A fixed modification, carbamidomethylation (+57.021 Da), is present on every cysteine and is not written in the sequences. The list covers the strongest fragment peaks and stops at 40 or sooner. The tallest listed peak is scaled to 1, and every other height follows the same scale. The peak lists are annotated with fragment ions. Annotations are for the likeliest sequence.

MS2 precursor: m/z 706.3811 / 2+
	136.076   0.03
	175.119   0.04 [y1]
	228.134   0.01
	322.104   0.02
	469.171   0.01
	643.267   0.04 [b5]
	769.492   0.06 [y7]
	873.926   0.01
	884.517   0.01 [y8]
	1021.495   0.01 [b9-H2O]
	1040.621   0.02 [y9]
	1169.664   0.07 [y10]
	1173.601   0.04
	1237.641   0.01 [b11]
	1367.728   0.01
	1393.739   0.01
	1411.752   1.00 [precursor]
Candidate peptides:
1) [+42.0106]-AEERDPVTVVVR: 90%
Modifications: acetylation on the N-terminus; Elemental formula: C60H102N18O21; Intensity explained: 89%; Backbone bonds with an ion: 5 of 11; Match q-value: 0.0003; Source protein: Uncharacterized protein (NEMVEDRAFT_v1g206654, A7S4F2); Location: 2-13; Protein's organism: Nematostella vectensis; Precursor neutral mass: 1410.748 Da

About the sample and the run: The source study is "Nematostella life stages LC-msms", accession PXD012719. The sample under study is from Nematostella vectensis. Digestion was done with trypsin. Acquisition was done on Q Exactive. The software merged each recognised isotope cluster into one peak at charge 1.